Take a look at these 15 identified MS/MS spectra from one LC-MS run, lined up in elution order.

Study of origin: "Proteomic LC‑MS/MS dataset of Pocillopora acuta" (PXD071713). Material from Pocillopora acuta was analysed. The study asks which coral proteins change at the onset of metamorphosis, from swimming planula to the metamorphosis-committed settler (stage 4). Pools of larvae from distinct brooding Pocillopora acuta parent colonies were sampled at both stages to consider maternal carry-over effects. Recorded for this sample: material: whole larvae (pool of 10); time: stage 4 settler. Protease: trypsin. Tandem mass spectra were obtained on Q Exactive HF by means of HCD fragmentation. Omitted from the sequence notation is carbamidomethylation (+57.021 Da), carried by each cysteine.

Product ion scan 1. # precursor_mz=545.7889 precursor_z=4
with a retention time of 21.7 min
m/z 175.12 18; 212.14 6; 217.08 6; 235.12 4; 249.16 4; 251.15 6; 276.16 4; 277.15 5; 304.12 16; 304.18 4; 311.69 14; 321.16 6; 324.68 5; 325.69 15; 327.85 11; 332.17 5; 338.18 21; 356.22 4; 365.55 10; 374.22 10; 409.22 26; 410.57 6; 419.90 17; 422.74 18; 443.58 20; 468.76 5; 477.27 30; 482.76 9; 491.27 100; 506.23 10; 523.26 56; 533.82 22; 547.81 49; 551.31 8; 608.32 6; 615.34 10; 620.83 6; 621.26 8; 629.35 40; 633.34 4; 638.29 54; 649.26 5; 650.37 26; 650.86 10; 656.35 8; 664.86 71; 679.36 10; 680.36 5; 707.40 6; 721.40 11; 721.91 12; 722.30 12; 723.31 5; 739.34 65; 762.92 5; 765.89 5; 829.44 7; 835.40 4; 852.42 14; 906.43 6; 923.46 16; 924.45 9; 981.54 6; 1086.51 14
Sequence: KRHEVPPHIYAITDNAYR
Assignment confidence: firm
Error: -1.0 ppm; Intensity explained: 81%; Precursor neutral mass: 2179.126 Da
Matched peaks:
y1 175.12
TD internal 217.08
IY-CO internal 249.16
HI internal 251.15
b4²⁺ 276.16
IY internal 277.15
y2-NH3 321.16
b5²⁺ 325.69
b8³⁺ 327.85
PPH internal 332.17
y2 338.18
b9³⁺ 365.55
b6²⁺ 374.22
y3 409.22
b10³⁺ 419.90
b7²⁺ 422.74
b11³⁺ 443.58
b8-NH3²⁺ 482.76
b8²⁺ 491.27
y4-NH3 506.23
y4 523.26
b9²⁺ 547.81
b4 551.31
PPHIY internal 608.32
b10-NH3²⁺ 620.83
y5-NH3 621.26
b10²⁺ 629.35
b5-NH3 633.34
y5 638.29
b5 650.37
b11-NH3²⁺ 656.35
b11²⁺ 664.86
b12²⁺ 721.40
b12²⁺+i 721.91
y6 739.34
b13-H2O²⁺ 762.92
y13²⁺ 765.89
b14²⁺ 829.44
y7-NH3 835.40
y7 852.42
y8-NH3 906.43
y8 923.46
b8 981.54
y9 1086.51

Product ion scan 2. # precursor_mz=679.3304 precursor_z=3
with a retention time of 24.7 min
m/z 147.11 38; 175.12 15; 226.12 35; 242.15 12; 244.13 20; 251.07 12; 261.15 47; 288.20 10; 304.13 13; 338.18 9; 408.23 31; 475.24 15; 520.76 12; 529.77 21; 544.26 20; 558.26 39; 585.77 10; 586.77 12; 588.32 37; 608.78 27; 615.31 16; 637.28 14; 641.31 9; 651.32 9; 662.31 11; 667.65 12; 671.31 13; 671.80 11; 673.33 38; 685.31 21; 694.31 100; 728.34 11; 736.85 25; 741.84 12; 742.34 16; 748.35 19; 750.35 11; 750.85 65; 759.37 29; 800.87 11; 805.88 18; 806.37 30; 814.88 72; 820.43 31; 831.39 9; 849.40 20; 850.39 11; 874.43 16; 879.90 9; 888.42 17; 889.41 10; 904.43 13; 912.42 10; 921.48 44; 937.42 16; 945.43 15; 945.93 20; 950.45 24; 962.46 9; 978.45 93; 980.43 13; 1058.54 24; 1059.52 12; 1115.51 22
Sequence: RNFGLCTEHTGNLQFNK
Assignment confidence: firm
Error: -0.0 ppm; Intensity explained: 72%; Precursor neutral mass: 2034.969 Da
Matched peaks:
y1 147.11
LQ internal 242.15
y2-NH3 244.13
y2 261.15
y3 408.23
b4 475.24
y9-H2O²⁺ 520.76
y9²⁺ 529.77
b9²⁺ 558.26
b5 588.32
b10²⁺ 608.78
b11²⁺ 637.28
parent-H2O³⁺ 673.33
b12-H2O²⁺ 685.31
b12²⁺ 694.31
b13-H2O²⁺ 741.84
b13-NH3²⁺ 742.34
b6 748.35
b13²⁺ 750.85
y14-H2O²⁺ 800.87
b14-H2O²⁺ 805.88
b14-NH3²⁺ 806.37
b14²⁺ 814.88
y7 820.43
b7-H2O 831.39
b7 849.40
b15-NH3²⁺ 879.90
b15²⁺ 888.42
y8 921.48
b16²⁺ 945.43
b16²⁺+i 945.93
a8 950.45
b8 978.45
y9 1058.54
b9 1115.51

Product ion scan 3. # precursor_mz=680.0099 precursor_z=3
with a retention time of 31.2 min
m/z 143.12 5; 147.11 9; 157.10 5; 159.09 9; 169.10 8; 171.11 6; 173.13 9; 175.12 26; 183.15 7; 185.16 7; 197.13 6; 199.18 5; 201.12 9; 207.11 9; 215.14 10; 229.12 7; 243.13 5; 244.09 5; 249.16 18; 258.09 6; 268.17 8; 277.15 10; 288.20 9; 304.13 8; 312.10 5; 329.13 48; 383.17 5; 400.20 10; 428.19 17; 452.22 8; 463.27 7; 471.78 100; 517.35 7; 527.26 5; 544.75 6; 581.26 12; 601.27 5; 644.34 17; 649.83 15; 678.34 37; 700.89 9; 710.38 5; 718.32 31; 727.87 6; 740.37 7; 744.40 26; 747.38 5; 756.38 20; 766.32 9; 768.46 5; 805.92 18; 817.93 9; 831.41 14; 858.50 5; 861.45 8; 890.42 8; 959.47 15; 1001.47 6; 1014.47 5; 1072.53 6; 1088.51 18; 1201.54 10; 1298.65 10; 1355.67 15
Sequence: CPAVVGVGPIEQLHEYNR
Assignment confidence: firm
Error: -1.1 ppm; Intensity explained: 51%; Precursor neutral mass: 2037.008 Da
Matched peaks:
AV-CO internal 143.12
VG internal 157.10
PA internal 169.10
AV internal 171.11
y1 175.12
IE-CO internal 215.14
IE internal 243.13
b2 258.09
PAV internal 268.17
b3 329.13
a4 400.20
b4 428.19
y3 452.22
b5 527.26
y8²⁺ 544.75
y4 581.26
y10²⁺ 649.83
y11²⁺ 678.34
y5 718.32
y12²⁺ 727.87
b8 740.37
y13-H2O²⁺ 747.38
y13²⁺ 756.38
y14²⁺ 805.92
y6 831.41
y7 959.47
y8 1088.51
y10 1298.65
y11 1355.67

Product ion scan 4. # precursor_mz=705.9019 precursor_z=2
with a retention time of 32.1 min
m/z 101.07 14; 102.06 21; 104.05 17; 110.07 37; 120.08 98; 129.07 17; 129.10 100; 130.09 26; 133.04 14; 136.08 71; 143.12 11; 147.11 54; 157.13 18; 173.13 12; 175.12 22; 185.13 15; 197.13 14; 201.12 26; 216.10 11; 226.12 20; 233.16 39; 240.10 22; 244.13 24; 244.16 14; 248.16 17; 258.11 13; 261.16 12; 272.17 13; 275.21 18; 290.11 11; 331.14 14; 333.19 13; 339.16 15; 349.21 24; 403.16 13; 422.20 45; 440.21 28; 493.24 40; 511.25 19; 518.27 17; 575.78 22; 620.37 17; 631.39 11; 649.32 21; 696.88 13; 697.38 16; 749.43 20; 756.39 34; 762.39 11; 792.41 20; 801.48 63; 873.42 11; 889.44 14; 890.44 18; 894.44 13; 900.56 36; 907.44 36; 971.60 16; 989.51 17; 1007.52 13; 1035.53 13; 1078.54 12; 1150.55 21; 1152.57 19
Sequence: (pyro)-QLNTAVGLAVADKK
Assignment confidence: good
Error: +1.0 ppm; Intensity explained: 33%; Precursor neutral mass: 1409.789 Da
Matched peaks:
Imm-Q 101.07
y1-H2O 129.10
y1-NH3 130.09
y1 147.11
a2 197.13
y2 275.21
b3 339.16
b4-H2O 422.20
b4 440.21
b5-H2O 493.24
b5 511.25
parent-NH3²⁺ 697.38
y8 801.48
y9 900.56
y10 971.60

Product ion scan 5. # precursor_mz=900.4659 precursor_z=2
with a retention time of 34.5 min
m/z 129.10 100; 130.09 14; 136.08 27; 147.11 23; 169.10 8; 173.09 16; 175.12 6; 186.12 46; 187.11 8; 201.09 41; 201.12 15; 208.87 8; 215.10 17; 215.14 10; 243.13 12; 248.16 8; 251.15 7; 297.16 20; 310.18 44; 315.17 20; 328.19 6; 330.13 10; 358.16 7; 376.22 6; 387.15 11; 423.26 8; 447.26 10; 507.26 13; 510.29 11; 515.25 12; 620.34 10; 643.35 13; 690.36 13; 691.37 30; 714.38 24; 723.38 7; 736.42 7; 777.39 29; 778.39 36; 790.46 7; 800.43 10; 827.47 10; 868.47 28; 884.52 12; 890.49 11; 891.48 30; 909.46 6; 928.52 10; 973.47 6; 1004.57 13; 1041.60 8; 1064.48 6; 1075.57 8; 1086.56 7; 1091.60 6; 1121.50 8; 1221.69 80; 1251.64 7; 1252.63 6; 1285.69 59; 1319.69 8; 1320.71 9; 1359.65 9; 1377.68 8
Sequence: AEEGKPM(ox)LTIGFSIYK
Assignment confidence: firm
Error: -0.2 ppm; Intensity explained: 58%; Precursor neutral mass: 1798.917 Da
Matched peaks:
y1-H2O 129.10
y1-NH3 130.09
Imm-Y 136.08
y1 147.11
a2 173.09
b2 201.09
EGK-H2O internal 297.16
y2 310.18
EGK internal 315.17
b3 330.13
b4 387.15
y3 423.26
y4 510.29
b5 515.25
y11²⁺ 643.35
y6 714.38
y14²⁺ 800.43
y7 827.47
parent-CH4SO²⁺ 868.47
y8 928.52
b9 973.47
y9 1041.60
b10 1086.56
y11-CH4SO 1221.69
y11 1285.69
b13-H2O 1359.65
b13 1377.68
Likely interfering peptide: VDLEDTDDDADDKCSLTVALMQTK/3 at m/z 900.07, with b2 215.10, y2 248.16, b3 328.19, y3 376.22, y4 507.26, y5 620.34, y11 1251.64

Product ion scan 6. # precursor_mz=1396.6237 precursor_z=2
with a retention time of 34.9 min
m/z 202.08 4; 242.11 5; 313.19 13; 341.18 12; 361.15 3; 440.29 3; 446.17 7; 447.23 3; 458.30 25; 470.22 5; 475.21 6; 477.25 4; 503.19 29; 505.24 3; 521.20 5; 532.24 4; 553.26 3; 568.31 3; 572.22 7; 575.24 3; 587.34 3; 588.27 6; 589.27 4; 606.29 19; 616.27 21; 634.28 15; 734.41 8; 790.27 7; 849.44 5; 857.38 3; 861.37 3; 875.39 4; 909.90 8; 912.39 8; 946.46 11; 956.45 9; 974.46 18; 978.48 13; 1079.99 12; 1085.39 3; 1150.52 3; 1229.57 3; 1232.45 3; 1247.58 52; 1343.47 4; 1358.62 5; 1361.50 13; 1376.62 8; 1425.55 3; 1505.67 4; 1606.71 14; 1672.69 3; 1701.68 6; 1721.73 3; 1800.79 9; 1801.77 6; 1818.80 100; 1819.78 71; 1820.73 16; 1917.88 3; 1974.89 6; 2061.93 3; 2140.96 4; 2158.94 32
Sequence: EGGYGGLPSGVPDTEEPGDEDFEPTIK
Assignment confidence: firm
Error: -0.7 ppm; Intensity explained: 72%; Precursor neutral mass: 2791.233 Da
Matched peaks:
PSG internal 242.11
PSGV internal 341.18
y4-H2O 440.29
b5-H2O 446.17
y4 458.30
b6-H2O 503.19
b6 521.20
PSGVPD internal 553.26
PDTEE internal 572.22
y5 587.34
a7 606.29
b7-H2O 616.27
b7 634.28
y6 734.41
y7 849.44
b10-H2O 857.38
y15²⁺ 861.37
b10 875.39
y16²⁺ 909.90
a11 946.46
b11-H2O 956.45
b11 974.46
y8 978.48
y20²⁺ 1079.99
y10 1150.52
y11-H2O 1229.57
y11 1247.58
y12-H2O 1358.62
y12 1376.62
y13 1505.67
y14 1606.71
y15 1721.73
y16-H2O 1800.79
y16-NH3 1801.77
y16 1818.80
y17 1917.88
y18 1974.89
y19 2061.93
y20-H2O 2140.96
y20 2158.94

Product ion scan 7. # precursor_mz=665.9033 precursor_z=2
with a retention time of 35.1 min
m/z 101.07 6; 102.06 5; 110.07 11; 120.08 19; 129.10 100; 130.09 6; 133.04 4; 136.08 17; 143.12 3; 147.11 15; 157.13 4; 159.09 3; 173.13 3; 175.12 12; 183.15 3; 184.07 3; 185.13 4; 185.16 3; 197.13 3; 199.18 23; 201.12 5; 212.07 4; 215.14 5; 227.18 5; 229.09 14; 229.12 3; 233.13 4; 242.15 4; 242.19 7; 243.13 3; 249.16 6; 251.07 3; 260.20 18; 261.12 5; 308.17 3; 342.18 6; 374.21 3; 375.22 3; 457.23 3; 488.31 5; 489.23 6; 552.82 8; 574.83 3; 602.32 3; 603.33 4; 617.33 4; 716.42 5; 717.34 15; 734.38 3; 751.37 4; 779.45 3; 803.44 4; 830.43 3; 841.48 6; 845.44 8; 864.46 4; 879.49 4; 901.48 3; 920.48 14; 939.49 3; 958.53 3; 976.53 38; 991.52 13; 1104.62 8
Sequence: LIKPYLDLDIK
Assignment confidence: firm
Error: +0.9 ppm; Intensity explained: 56%; Precursor neutral mass: 1329.792 Da
Matched peaks:
y1-H2O 129.10
y1-NH3 130.09
Imm-Y 136.08
y1 147.11
a2 199.18
b2 227.18
y2-H2O 242.19
y2 260.20
PYL internal 374.21
y3 375.22
LDLD internal 457.23
y4 488.31
y9²⁺ 552.82
PYLDL internal 602.32
y5 603.33
y6 716.42
PYLDLD internal 717.34
y7 879.49
y8-H2O 958.53
y8 976.53
y9 1104.62

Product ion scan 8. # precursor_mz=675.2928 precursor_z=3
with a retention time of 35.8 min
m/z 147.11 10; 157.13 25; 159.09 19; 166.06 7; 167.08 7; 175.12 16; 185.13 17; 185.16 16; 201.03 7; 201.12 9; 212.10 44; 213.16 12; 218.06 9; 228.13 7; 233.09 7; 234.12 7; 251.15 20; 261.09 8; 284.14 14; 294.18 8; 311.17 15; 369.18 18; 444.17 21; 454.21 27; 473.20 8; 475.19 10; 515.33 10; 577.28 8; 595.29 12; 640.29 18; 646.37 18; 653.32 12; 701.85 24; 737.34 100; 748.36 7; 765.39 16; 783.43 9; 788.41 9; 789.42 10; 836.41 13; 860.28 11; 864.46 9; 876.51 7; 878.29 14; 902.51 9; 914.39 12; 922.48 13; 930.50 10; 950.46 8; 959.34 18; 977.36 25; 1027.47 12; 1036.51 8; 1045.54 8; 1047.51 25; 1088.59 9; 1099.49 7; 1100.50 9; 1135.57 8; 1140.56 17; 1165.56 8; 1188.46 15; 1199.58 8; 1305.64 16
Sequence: GCCFDHTVPNVPWCFK
Assignment confidence: firm
Error: +1.3 ppm; Intensity explained: 41%; Precursor neutral mass: 2022.857 Da
Matched peaks:
y1 147.11
Imm-W 159.09
b2 218.06
y2 294.18
VPN internal 311.17
y5²⁺ 369.18
PWC internal 444.17
y3 454.21
y4 640.29
y5 737.34
y6 836.41
b7-H2O 860.28
b7 878.29
y7 950.46
b8-H2O 959.34
b8 977.36
y8 1047.51
b10 1188.46

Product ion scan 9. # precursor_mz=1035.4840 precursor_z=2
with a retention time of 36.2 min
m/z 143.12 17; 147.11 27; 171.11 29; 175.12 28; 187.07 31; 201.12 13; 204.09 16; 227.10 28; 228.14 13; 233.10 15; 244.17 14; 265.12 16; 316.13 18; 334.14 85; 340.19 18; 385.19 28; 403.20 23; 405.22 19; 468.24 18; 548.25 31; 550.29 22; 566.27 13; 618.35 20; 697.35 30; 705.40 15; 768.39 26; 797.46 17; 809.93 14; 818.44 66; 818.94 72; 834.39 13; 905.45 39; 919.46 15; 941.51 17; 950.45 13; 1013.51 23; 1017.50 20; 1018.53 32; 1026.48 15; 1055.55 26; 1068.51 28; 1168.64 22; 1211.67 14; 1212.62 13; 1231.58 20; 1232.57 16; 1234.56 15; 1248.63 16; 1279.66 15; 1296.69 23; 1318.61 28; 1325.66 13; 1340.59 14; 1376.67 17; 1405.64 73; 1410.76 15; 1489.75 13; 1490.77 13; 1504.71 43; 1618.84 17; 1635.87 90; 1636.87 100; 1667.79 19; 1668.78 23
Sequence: AVMTYVSSYYHAFTSSQK
Assignment confidence: firm
Error: -1.4 ppm; Intensity explained: 34%; Precursor neutral mass: 2068.953 Da
Matched peaks:
a2 143.12
y1 147.11
b2 171.11
b4-H2O 385.19
b4 403.20
b5-H2O 548.25
y5 550.29
b5 566.27
y6 697.35
y7 768.39
y14²⁺ 834.39
y8 905.45
y16²⁺ 950.45
parent-H2O²⁺ 1026.48
y9 1068.51
y10 1231.58
y11 1318.61
y12 1405.64
y13 1504.71
y14 1667.79
y14+i 1668.78

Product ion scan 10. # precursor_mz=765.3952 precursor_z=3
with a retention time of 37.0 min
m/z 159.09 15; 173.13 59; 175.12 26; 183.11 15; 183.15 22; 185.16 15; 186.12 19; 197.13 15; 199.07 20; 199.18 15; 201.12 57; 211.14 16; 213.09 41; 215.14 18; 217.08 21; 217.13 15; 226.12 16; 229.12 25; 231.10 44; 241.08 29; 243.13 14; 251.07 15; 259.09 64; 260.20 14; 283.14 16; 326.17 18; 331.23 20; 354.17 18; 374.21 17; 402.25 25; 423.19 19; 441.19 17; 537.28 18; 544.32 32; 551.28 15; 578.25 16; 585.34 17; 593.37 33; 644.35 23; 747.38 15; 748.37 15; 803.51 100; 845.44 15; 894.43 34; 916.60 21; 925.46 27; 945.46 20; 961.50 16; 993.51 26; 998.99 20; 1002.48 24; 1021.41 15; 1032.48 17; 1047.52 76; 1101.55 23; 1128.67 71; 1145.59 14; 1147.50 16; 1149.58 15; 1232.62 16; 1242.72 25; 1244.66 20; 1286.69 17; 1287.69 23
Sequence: TVPFNARPFDGVVEYNALER
Assignment confidence: good
Error: +6.4 ppm; Intensity explained: 25%; Precursor neutral mass: 2293.164 Da
Matched peaks:
a2 173.13
y1 175.12
b2-H2O 183.11
b2 201.12
y6-H2O 747.38
y6-NH3 748.37
y7 894.43
y16²⁺ 925.46
y8 993.51
y17²⁺ 998.99
y18²⁺ 1047.52
b10 1145.59
y10 1149.58

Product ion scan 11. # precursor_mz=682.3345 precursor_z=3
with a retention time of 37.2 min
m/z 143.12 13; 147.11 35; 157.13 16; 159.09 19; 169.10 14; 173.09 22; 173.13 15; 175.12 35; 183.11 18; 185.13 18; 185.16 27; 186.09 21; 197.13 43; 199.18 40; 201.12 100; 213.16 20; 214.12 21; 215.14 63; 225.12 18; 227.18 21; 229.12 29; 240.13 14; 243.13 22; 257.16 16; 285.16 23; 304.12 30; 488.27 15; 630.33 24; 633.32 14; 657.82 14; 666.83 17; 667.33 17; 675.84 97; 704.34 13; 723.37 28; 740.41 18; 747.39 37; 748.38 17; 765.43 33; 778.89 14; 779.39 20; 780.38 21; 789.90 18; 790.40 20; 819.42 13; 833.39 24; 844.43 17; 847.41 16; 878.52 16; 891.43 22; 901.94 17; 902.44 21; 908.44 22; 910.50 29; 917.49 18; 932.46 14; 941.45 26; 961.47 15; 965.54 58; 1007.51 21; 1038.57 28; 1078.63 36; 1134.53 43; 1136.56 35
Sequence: ELDNQLEELKEDLEAEK
Assignment confidence: firm
Error: -1.5 ppm; Intensity explained: 23%; Precursor neutral mass: 2043.982 Da
Matched peaks:
y1 147.11
a2 215.14
b2-H2O 225.12
b2 243.13
y11-H2O²⁺ 657.82
y11²⁺ 666.83
y11²⁺+i 667.33
y6 704.34
y12²⁺ 723.37
y13-NH3²⁺ 778.89
y13-NH3²⁺+i 779.39
y7 833.39
y14²⁺ 844.43
y15²⁺ 901.94
y15²⁺+i 902.44
b16-NH3²⁺ 941.45
y8 961.47

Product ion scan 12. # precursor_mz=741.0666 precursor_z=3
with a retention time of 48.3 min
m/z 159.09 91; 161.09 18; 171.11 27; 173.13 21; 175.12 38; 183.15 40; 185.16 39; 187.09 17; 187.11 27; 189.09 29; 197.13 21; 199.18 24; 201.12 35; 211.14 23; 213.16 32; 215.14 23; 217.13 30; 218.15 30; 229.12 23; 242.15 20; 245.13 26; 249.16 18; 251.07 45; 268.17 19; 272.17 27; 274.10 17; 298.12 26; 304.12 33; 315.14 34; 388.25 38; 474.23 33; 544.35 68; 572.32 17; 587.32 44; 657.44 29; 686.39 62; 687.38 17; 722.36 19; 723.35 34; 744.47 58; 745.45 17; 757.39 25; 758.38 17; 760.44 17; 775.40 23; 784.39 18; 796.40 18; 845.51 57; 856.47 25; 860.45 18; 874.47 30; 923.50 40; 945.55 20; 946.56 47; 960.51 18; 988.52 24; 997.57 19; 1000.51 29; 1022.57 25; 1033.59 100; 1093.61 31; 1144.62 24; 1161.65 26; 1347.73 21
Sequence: TSPFTQLVWQSTTSIGVGIAK
Assignment confidence: firm
Error: -0.5 ppm; Intensity explained: 57%; Precursor neutral mass: 2220.178 Da
Matched peaks:
Imm-W 159.09
a2 161.09
IG internal 171.11
LV-CO internal 185.16
b2 189.09
y2-NH3 201.12
LV internal 213.16
PF-CO internal 217.13
y2 218.15
QL internal 242.15
PF internal 245.13
y4 388.25
PFTQ internal 474.23
y6 544.35
y12-H2O²⁺ 572.32
PFTQL internal 587.32
y7 657.44
PFTQLV internal 686.39
y8 744.47
b7-H2O 757.39
b7-NH3 758.38
b7 775.40
y9 845.51
b8-H2O 856.47
b8 874.47
y10 946.56
y11 1033.59
y12-NH3 1144.62
y12 1161.65
y13 1347.73

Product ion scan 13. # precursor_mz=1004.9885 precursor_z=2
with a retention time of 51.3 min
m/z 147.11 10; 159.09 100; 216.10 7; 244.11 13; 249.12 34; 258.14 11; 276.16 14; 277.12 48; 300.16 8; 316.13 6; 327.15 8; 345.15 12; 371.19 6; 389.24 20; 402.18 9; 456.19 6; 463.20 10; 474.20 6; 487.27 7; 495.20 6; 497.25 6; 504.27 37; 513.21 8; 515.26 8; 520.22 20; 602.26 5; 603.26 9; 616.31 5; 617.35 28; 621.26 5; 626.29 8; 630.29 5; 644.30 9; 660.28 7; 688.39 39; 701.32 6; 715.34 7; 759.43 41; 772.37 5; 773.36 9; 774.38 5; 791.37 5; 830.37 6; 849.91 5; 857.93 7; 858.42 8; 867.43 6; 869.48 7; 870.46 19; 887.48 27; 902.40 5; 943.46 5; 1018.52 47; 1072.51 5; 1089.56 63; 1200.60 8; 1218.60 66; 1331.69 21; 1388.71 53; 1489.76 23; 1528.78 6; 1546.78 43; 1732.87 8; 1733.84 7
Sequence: FEWGTGLEAMQAALDLEK
Assignment confidence: firm
Error: +0.6 ppm; Intensity explained: 86%; Precursor neutral mass: 2007.962 Da
Matched peaks:
y1 147.11
Imm-W 159.09
GTG internal 216.10
WG internal 244.11
a2 249.12
y2-H2O 258.14
y2 276.16
b2 277.12
GLE internal 300.16
EW internal 316.13
GLEA internal 371.19
y3 389.24
WGTG internal 402.18
b3 463.20
EWGT internal 474.20
y4 504.27
b4 520.22
b5-H2O 603.26
y5 617.35
b5 621.26
b6-H2O 660.28
y6 688.39
y7 759.43
b7-H2O 773.36
b7 791.37
y16-H2O²⁺ 857.93
y16-NH3²⁺ 858.42
y8-H2O 869.48
y8-NH3 870.46
y8 887.48
b8-H2O 902.40
y9 1018.52
y10 1089.56
y11-H2O 1200.60
y11 1218.60
y12 1331.69
y13 1388.71
y14 1489.76
y15-H2O 1528.78
y15 1546.78
y16 1732.87

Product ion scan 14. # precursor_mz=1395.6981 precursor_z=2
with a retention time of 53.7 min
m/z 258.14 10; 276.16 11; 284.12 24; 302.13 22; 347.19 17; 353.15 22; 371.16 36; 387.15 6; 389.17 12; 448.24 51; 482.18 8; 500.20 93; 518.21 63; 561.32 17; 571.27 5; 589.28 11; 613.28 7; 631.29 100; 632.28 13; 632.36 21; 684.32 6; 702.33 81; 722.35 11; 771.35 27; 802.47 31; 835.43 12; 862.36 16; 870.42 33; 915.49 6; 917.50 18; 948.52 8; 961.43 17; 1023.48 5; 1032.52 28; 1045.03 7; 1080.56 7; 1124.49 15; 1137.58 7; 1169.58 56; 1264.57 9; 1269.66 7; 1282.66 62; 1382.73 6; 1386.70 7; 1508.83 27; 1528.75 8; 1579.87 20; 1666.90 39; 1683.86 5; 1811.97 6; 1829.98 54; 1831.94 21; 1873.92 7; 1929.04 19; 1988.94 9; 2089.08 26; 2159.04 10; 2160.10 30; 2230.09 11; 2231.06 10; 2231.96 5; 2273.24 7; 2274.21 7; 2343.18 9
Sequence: (ac)-ASTSELACVYSALILHDDGIAITAEK
Assignment confidence: firm
Error: +0.8 ppm; Intensity explained: 80%; Precursor neutral mass: 2789.382 Da
Matched peaks:
y2-H2O 258.14
y2 276.16
b3-H2O 284.12
b3 302.13
y3 347.19
b4-H2O 371.16
b4 389.17
y4 448.24
b5-H2O 500.20
b5 518.21
y5 561.32
b6-H2O 613.28
b6 631.29
y6 632.36
b7-H2O 684.32
b7 702.33
y8 802.47
b8 862.36
y17²⁺ 915.49
y9 917.50
b9 961.43
b19²⁺ 1023.48
y10 1032.52
y19²⁺ 1045.03
y20²⁺ 1080.56
b10 1124.49
y11 1169.58
y12 1282.66
parent-H2O²⁺ 1386.70
y14 1508.83
y15 1579.87
y16 1666.90
y17-H2O 1811.97
y17 1829.98
y18 1929.04
b18 1988.94
y19 2089.08
b20 2159.04
y20 2160.10

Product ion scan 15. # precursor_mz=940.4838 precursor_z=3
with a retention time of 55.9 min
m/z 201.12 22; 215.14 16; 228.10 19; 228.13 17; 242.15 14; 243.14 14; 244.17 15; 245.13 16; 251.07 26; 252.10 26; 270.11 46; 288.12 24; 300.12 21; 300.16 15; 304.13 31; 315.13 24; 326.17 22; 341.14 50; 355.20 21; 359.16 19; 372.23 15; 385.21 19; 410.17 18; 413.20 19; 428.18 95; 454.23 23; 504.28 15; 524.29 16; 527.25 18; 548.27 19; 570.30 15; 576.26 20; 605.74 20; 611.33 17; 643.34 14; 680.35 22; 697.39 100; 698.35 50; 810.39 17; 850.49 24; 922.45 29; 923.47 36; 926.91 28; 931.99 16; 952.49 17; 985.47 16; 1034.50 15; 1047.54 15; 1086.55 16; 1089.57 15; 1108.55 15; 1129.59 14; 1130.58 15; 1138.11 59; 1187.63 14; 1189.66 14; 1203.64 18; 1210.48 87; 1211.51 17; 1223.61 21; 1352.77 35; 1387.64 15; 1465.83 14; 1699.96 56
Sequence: (ac)-ASSASVPSDIYPHIYSFLLQNNLLK
Assignment confidence: good
Error: -8.7 ppm; Intensity explained: 35%; Precursor neutral mass: 2818.430 Da
Matched peaks:
y4²⁺ 244.17
b3-H2O 270.11
b3 288.12
PSD internal 300.12
b4-H2O 341.14
ASVP internal 355.20
b4 359.16
PSDI internal 413.20
b5-H2O 428.18
b6-H2O 527.25
y14²⁺ 850.49
y18²⁺ 1089.57
y19-NH3²⁺ 1129.59
y19²⁺ 1138.11
y20²⁺ 1187.63
y11 1352.77
y12 1465.83
y14 1699.96